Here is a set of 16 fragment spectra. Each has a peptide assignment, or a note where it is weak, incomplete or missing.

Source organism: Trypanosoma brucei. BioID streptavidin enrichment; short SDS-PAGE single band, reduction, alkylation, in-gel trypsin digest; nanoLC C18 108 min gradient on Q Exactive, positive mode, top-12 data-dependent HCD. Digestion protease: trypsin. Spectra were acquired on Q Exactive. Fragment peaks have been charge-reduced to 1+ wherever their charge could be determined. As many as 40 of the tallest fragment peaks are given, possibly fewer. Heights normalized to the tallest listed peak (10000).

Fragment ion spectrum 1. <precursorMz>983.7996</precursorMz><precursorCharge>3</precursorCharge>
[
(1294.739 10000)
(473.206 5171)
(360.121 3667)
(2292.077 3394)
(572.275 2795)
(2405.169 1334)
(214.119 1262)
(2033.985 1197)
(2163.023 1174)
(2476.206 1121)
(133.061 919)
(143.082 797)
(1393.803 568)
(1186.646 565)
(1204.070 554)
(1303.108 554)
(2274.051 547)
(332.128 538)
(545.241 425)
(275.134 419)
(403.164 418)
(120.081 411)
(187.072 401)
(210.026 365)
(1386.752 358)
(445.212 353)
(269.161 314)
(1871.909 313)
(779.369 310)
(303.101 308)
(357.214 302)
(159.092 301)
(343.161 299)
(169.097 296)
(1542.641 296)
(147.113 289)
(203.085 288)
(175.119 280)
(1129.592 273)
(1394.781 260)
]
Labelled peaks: 2292.077 [y19+], 2405.169 [y20+], 214.119 [b3+], 2033.985 [y17+], 2163.023 [y18+], 2476.206 [y21+], 143.082 [b2+], 1303.108 [y22++], 2274.051 [y19-H2O+], 332.128 [internal AME], 545.241 [b6+], 403.164 [internal AAME], 120.081 [imm. F], 445.212 [internal MEAI], 147.113 [y1+]
Best hit: AAAMEAIEEYTSMTLEERDSISNFIK [strong, 90%]
PTMs: none; Formula: C126H201N31O46S2; Protein: Uncharacterized protein (Tb07.26A24.470, Q57X86)

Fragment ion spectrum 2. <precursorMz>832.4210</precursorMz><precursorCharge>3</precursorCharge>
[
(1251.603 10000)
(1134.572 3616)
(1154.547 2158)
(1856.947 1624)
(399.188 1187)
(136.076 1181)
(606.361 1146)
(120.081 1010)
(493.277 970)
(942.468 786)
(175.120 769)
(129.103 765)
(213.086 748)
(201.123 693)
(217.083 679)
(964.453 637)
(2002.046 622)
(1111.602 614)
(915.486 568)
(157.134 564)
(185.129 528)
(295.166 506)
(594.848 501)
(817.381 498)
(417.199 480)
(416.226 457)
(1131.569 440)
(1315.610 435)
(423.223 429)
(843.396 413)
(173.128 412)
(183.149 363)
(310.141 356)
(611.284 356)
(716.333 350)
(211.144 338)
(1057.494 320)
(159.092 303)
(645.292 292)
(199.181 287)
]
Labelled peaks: 1251.603 [y10+], 1154.547 [y9+], 1856.947 [y16+], 136.076 [imm. Y], 606.361 [internal PPLANI], 493.277 [internal PPLAN], 942.468 [y7+], 175.120 [y1+], 213.086 [internal PD], 217.083 [b2+], 157.134 [internal LA-CO], 185.129 [internal LA], 1131.569 [b11+], 423.223 [internal PDPL], 843.396 [y6+], 183.149 [internal PL-CO], 310.141 [internal PDP], 211.144 [internal PL], 1057.494 [y8+]
Best hit: SEPDPLPPLANIPPDVYENYVR [strong, 90%]
PTMs: none; Formula: C114H171N27O36; Protein: C3H1-type domain-containing protein (Tb11.02.1470, Q386B7)

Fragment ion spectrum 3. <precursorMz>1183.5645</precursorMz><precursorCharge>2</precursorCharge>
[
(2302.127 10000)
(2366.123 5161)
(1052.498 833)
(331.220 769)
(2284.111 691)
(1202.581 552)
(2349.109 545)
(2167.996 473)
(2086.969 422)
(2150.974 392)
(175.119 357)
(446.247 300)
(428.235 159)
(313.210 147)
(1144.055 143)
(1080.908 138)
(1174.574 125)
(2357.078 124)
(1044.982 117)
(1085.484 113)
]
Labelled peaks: 2366.123 [p+], 331.220 [y2+], 2167.996 [y18+], 2150.974 [y18-NH3+], 175.119 [y1+], 446.247 [y3+], 428.235 [y3-H2O+], 313.210 [y2-H2O+], 1174.574 [p-H2O++]
Best hit: VVPGTNYNLEIQC[Carbamidomethyl]GM[Oxidation]IDDRR [weak, 60%]

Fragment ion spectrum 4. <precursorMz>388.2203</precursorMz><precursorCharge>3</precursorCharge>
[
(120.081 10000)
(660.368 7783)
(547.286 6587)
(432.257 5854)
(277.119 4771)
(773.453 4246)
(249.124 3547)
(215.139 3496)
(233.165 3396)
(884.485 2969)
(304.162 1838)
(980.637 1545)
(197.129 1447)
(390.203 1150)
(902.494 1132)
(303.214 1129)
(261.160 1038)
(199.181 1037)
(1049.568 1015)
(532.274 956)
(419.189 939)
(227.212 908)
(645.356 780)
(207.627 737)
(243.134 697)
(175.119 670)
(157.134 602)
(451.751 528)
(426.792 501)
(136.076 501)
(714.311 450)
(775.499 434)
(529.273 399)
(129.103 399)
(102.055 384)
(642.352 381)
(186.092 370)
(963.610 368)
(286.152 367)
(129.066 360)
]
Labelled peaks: 120.081 [imm. F], 660.368 [y5+], 547.286 [y4+], 432.257 [y3+], 277.119 [internal FE], 773.453 [y6+], 249.124 [internal FE-CO], 215.139 [internal EI-CO], 233.165 [a2+], 884.485 [y7-H2O+], 390.203 [b3+], 902.494 [y7+], 303.214 [y2+], 261.160 [b2+], 1049.568 [y8+], 207.627 [y3-H2O++], 243.134 [internal EI], 451.751 [y7++], 529.273 [y4-H2O+], 129.103 [y1-H2O+], 102.055 [imm. E], 642.352 [y5-H2O+], 286.152 [internal ER]
Best hit: LFEIIDERK [very strong, 99%]
PTMs: none; Formula: C53H87N13O16; Protein: Kinesin-like protein (Tb10.61.1750, Q388B7)

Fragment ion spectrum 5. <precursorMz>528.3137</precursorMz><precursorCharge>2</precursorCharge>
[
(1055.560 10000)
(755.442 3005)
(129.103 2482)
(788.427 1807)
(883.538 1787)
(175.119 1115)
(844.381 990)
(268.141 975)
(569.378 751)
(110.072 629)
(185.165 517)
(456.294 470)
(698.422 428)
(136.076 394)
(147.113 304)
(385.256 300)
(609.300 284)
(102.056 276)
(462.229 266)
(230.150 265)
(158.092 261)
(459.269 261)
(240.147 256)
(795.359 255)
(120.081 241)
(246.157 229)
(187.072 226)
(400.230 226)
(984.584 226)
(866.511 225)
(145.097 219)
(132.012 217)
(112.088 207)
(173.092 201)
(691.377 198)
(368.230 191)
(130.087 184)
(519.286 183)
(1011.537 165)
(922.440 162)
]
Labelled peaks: 755.442 [y7+], 883.538 [y8+], 175.119 [y1+], 569.378 [y5+], 456.294 [y4+], 698.422 [y6+], 385.256 [y3+], 102.056 [imm. E], 158.092 [y1-NH3+], 984.584 [y9+], 866.511 [y8-NH3+], 145.097 [a2+], 112.088 [imm. R-NH3], 173.092 [b2+], 368.230 [y3-NH3+]
Best hit: ATKGELAPLR [very strong, 99%]
PTMs: none; Formula: C46H82N14O14; Protein: Flagellar attachment zone protein 1 conserved domain-containing protein (1F7.250, Q586D0)

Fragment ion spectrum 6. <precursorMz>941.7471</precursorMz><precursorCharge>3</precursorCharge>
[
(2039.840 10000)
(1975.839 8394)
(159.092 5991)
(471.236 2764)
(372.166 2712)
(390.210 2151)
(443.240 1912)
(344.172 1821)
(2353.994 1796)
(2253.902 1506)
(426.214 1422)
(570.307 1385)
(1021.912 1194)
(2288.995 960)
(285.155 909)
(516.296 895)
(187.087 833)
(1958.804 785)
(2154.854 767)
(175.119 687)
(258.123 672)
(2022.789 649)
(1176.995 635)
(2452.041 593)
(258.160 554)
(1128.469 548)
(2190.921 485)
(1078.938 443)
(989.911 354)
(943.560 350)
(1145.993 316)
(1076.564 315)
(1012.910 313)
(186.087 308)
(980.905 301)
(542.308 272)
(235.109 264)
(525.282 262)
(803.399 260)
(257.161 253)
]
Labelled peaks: 2039.840 [y18+], 1975.839 [y18-CH4SO+], 159.092 [imm. W], 471.236 [b5+], 372.166 [b4+], 390.210 [y4+], 443.240 [a5+], 344.172 [a4+], 2253.902 [y20+], 570.307 [b6+], 2288.995 [y21-CH4SO+], 2154.854 [y19+], 175.119 [y1+], 258.123 [internal AW], 2022.789 [y18-NH3+], 1176.995 [y21++], 2452.041 [y22+], 186.087 [b3+], 542.308 [a6+]
Best hit: GGAWVVVDPSINHC[Carbamidomethyl]GAVEM[Oxidation]YC[Carbamidomethyl]DGSAR [strong, 90%]
PTMs: carbamidomethylation on C14, oxidation on M19 and carbamidomethylation on C21; Formula: C118H179N35O40S3; Protein: Acetyl-CoA carboxylase, putative (Tb08.10K10.720, Q57YR7)

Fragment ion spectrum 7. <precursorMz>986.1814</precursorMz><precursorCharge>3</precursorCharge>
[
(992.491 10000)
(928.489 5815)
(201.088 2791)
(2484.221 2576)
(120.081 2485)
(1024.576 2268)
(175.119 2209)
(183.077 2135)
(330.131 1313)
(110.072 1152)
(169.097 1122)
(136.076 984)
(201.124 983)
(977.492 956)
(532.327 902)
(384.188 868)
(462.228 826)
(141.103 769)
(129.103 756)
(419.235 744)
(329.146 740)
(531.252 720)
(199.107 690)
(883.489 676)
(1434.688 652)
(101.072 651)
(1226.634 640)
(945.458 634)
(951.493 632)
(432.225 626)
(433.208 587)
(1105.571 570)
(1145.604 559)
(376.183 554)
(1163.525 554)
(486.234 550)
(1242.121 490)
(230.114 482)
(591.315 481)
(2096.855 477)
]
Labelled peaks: 992.491 [y8+], 928.489 [y8-CH4SO+], 120.081 [imm. F], 175.119 [y1+], 110.072 [imm. H], 169.097 [b2+], 201.124 [internal SL], 532.327 [y4+], 384.188 [b4+], 141.103 [a2+], 419.235 [y3+], 531.252 [b5+], 199.107 [internal PT], 1105.571 [y9+]
Best hit: APTNFASVLIDHLNSASLIPTM[Oxidation]DLFPR [strong, 90%]
PTMs: oxidation on M22; Formula: C133H210N34O40S; Protein: Uncharacterized protein (Tb06.4M18.340, Q584U7)

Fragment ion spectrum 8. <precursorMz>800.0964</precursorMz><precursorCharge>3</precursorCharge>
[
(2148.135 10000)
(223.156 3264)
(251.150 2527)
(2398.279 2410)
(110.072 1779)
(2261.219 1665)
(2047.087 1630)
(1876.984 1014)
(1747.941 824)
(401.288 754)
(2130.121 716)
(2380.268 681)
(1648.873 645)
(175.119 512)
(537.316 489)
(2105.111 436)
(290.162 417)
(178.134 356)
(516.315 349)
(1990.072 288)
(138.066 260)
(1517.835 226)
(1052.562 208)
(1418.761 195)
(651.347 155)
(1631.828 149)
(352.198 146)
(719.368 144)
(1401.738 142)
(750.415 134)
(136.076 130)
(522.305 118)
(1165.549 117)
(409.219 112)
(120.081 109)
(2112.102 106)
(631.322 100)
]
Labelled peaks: 2148.135 [y20+], 223.156 [a2+], 251.150 [b2+], 2398.279 [p+], 110.072 [imm. H], 2261.219 [y21+], 2047.087 [y19+], 1876.984 [y17+], 1747.941 [y16+], 401.288 [y3+], 2130.121 [y20-H2O+], 1648.873 [y15+], 175.119 [y1+], 516.315 [y4+], 1990.072 [y18+], 1517.835 [y14+], 1418.761 [y13+], 651.347 [b6+], 352.198 [b3+], 1401.738 [y13-NH3+], 750.415 [b7+], 522.305 [b5+], 409.219 [b4+]
Best hit: HITGLEVMVTTGGTTLRDDILR [very strong, 99%]
PTMs: none; Formula: C102H176N30O34S; Protein: Probable eukaryotic initiation factor 4A (Tb10.70.3290, Q38BK1)

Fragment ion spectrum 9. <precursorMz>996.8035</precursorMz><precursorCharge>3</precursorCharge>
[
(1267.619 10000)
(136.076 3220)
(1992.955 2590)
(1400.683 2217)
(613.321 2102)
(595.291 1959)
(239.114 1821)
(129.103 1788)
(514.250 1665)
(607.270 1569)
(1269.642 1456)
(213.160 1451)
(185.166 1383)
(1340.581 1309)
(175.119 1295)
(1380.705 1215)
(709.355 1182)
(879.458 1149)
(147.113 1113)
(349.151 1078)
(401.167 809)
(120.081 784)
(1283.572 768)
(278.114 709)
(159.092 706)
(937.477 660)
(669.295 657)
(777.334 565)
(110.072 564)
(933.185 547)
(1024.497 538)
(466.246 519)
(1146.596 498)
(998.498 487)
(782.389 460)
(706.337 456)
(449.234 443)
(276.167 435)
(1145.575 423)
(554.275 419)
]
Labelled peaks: 1267.619 [y12+], 129.103 [y1-H2O+], 709.355 [y6+], 879.458 [y8+], 147.113 [y1+], 120.081 [imm. F], 777.334 [b7+], 449.234 [y4+]
Best hit: QEASM[Oxidation]TILDEVTLNC[Carbamidomethyl]GPSFAVM[Oxidation]LSSQK [weak, 60%]

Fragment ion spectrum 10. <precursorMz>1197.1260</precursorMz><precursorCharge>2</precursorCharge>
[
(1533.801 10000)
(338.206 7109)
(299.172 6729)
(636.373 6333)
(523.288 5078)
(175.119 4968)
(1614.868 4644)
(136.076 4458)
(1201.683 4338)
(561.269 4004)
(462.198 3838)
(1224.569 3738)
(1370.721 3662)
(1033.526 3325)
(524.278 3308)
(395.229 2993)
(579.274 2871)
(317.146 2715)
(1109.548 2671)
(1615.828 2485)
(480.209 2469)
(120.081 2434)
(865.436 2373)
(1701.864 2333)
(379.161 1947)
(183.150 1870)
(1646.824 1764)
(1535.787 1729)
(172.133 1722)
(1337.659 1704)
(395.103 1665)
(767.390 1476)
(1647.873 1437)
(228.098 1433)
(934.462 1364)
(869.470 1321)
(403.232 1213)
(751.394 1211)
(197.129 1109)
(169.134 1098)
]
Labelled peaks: 1614.868 [y13+], 136.076 [imm. Y], 561.269 [b6-H2O+], 462.198 [b5-H2O+], 1370.721 [y11+], 524.278 [y4+], 395.229 [y3+], 579.274 [b6+], 317.146 [b4+], 480.209 [b5+], 120.081 [imm. F], 1701.864 [y14+], 379.161 [internal SGAY], 228.098 [b3-H2O+], 869.470 [y7+]
Best hit: TSGAYVLSPFPIQYFVVETFK [strong, 90%]
PTMs: none; Formula: C117H169N23O31; Protein: adenylate cyclase (Tb07.2F2.260, Q57VK6)

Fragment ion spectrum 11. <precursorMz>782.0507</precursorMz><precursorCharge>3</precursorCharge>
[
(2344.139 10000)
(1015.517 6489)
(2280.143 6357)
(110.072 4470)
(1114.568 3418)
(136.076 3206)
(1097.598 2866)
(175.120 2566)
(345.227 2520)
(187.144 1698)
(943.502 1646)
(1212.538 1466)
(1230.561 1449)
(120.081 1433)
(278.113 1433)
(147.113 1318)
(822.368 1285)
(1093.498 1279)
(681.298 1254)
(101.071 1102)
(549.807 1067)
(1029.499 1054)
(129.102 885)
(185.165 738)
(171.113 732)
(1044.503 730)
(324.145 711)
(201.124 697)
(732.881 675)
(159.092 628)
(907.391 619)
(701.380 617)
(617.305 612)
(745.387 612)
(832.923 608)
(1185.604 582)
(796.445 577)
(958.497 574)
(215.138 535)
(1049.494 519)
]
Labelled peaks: 2344.139 [p+], 1015.517 [y9+], 110.072 [imm. H], 1114.568 [y10+], 136.076 [imm. Y], 175.120 [y1+], 345.227 [y3+], 1212.538 [b10-H2O+], 1230.561 [b10+], 822.368 [b14++], 1093.498 [b9+], 681.298 [b5+], 101.071 [imm. Q], 1029.499 [b9-CH4SO+], 171.113 [internal GI], 907.391 [b7+], 701.380 [y6+], 617.305 [b5-CH4SO+]
Best hit: RM[Oxidation]DYVPEVSHVDQAIQDGIR [strong, 90%]
PTMs: oxidation on M2; Formula: C99H158N30O34S; Protein: 40S ribosomal protein S17, putative (Tb11.01.3675, Q382Z8)

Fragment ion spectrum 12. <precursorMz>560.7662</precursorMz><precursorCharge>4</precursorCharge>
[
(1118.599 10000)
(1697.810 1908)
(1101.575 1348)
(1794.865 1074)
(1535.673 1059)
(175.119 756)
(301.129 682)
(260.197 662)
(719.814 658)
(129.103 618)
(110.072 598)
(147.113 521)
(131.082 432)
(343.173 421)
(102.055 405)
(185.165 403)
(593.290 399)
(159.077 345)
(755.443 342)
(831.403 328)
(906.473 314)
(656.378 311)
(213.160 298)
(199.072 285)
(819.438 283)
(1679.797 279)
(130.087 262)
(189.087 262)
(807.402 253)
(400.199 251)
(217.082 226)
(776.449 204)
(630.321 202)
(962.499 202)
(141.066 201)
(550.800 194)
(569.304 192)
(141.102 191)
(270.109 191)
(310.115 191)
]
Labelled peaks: 1697.810 [y15+], 1794.865 [y16+], 260.197 [y2+], 129.103 [y1-H2O+], 110.072 [imm. H], 147.113 [y1+], 131.082 [a2+], 102.055 [imm. E], 159.077 [b2+], 1679.797 [y15-H2O+], 130.087 [y1-NH3+], 141.066 [b2-H2O+], 569.304 [y5+], 270.109 [b3-H2O+], 310.115 [internal HGD]
Best hit: ASESAPPSLRDEESSQHGDIK [strong, 90%]
PTMs: none; Formula: C91H146N28O38; Protein: Flagellar attachment zone protein 1 conserved domain-containing protein (1F7.250, Q586D0)

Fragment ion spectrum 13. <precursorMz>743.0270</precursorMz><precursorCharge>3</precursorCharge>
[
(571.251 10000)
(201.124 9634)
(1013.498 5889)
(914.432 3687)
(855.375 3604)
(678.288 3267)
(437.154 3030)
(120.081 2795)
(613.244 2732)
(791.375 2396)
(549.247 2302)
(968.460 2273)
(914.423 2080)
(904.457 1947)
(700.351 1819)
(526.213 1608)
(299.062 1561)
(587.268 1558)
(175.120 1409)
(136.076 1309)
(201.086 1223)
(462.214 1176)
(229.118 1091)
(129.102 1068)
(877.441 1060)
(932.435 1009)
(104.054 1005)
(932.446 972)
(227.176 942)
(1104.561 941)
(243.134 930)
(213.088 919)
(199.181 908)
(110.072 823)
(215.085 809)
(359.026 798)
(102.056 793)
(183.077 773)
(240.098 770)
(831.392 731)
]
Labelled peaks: 201.124 [a2+], 855.375 [y7+], 678.288 [y6-CH4SO+], 613.244 [y5+], 791.375 [y7-CH4SO+], 549.247 [y5-CH4SO+], 968.460 [y8+], 904.457 [y8-CH4SO+], 526.213 [y4+], 587.268 [internal PDSSSL], 175.120 [y1+], 462.214 [y4-CH4SO+], 229.118 [b2+], 104.054 [imm. M], 102.056 [imm. E]
Best hit: DIPDSSSLLMTVLLESGM[Oxidation]M[Oxidation]R [strong, 90%]
PTMs: oxidation on M18 and oxidation on M19; Formula: C92H159N23O34S3; Protein: Uncharacterized protein (Tb07.8P12.730, Q57U03)

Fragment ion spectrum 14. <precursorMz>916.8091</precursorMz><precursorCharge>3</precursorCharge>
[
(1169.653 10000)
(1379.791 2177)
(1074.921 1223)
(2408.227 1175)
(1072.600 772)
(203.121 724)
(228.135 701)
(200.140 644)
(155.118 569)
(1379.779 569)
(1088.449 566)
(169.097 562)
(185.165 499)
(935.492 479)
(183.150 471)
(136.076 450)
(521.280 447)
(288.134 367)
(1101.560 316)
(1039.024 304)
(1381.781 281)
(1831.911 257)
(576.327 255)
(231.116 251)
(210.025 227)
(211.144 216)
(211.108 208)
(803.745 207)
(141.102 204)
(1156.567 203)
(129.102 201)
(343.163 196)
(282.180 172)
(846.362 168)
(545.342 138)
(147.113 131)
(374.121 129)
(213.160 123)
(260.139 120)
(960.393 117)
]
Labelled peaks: 1169.653 [y10+], 1379.791 [y12+], 1072.600 [y9+], 203.121 [a2+], 228.135 [internal LN], 200.140 [y3-NH3++], 1088.449 [b9+], 169.097 [internal PA], 183.150 [internal IP-CO], 576.327 [y10-H2O++], 231.116 [b2+], 211.144 [internal IP], 141.102 [internal PA-CO], 129.102 [y1-H2O+], 282.180 [internal PAI], 846.362 [b7+], 545.342 [y4+], 147.113 [y1+], 374.121 [internal EDE], 960.393 [b8+]
Best hit: VMEDEELNQPAIPLPPTTLDELRK [strong, 90%]
PTMs: none; Formula: C120H198N30O41S; Protein: C2 domain-containing protein (Tb07.28B13.500, Q57WH0)

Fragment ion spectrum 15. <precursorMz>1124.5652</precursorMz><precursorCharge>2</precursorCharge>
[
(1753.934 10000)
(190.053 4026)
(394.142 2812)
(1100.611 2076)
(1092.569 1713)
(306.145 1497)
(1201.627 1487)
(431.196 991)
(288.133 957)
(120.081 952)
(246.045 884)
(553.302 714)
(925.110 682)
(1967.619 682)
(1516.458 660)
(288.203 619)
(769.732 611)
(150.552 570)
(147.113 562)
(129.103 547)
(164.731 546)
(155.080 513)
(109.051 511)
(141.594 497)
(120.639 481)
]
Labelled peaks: 1753.934 [y15+], 190.053 [b1+], 394.142 [b3+], 1100.611 [y9+], 1092.569 [p-CH4SO++], 306.145 [internal FGT], 288.133 [internal FGT-H2O], 120.081 [imm. F], 553.302 [internal PVENL], 288.203 [y2+]
Best hit: [Acetyl]-M[Oxidation]FGTPVENLTANQIKEELR [strong, 90%]
PTMs: acetylation on the N-terminus and oxidation on M1; Formula: C97H158N26O33S; Protein: Lysophospholipase, putative (Tb08.11J15.160, D6XM23)

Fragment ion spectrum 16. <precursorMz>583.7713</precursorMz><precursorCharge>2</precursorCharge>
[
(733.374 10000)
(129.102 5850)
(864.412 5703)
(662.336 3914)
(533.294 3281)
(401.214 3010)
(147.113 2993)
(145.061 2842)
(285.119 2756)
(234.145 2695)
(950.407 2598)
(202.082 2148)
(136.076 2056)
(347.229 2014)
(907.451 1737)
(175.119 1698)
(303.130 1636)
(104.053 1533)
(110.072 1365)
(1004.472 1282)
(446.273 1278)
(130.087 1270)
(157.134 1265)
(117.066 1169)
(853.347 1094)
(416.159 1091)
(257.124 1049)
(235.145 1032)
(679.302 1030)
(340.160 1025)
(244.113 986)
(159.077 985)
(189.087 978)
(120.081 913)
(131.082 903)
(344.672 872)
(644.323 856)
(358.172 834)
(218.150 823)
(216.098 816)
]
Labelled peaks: 733.374 [y7+], 129.102 [y1-H2O+], 864.412 [y8+], 662.336 [y6+], 533.294 [y5+], 147.113 [y1+], 145.061 [b2+], 285.119 [b4-H2O+], 234.145 [y2+], 202.082 [b3+], 347.229 [y3+], 303.130 [b4+], 104.053 [imm. M], 1004.472 [y10-H2O+], 130.087 [y1-NH3+], 117.066 [a2+], 416.159 [b5-H2O+], 159.077 [internal GT], 131.082 [internal GT-CO], 644.323 [y6-H2O+], 216.098 [internal GGT]
Best hit: SGGTMAEGELSK [very strong, 99%]
PTMs: none; Formula: C46H79N13O20S; Protein: TRAF3-interacting protein 1 C-terminal domain-containing protein (Tb10.70.7880, Q38CJ3)